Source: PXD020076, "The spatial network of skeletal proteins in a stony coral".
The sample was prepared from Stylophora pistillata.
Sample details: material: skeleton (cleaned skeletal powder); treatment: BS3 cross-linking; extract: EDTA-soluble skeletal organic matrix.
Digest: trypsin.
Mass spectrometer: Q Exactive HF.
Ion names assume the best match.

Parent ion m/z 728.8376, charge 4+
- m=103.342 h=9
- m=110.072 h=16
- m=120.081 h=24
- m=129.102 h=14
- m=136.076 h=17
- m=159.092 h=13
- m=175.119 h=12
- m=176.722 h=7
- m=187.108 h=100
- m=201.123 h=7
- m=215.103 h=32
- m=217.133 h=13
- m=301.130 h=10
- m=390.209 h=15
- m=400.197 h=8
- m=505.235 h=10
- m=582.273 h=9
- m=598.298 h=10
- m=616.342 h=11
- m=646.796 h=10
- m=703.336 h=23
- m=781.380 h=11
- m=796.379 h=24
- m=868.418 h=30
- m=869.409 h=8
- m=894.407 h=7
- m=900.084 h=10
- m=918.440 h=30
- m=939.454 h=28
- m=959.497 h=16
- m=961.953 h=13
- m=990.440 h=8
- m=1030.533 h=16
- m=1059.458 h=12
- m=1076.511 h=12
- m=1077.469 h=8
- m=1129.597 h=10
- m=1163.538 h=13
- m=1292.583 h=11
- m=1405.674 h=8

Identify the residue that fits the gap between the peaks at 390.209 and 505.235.
Between the peaks lies a gap of 115.026, matching aspartate (D), for which the residue mass is 115.027.

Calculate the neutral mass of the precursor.
M = (m/z − 1.00728) × 4 = 2911.321 Da.

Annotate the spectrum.
175.119: y1
390.209: y3
505.235: y4
781.380: y6
868.418: y7
939.454: y8
1076.511: y9
1163.538: y10
582.273: y10++
1292.583: y11
646.796: y11++
1405.674: y12
703.336: y12++
796.379: y13++
918.440: y15++
961.953: y16++
900.084: y22+++
215.103: b2
990.440: b8
1077.469: b9
1059.458: b9-H2O
187.108: a2
301.130: YH internal
400.197: VYH internal
110.072: H immonium
120.081: F immonium
136.076: Y immonium
159.092: W immonium

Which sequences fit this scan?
{"DVVYHQTM[+15.9949]SPFWLESHASYIDSQR": "95%"}

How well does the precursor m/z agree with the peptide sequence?
The calculated value is m/z 728.8382, and the resulting error is -0.8 ppm.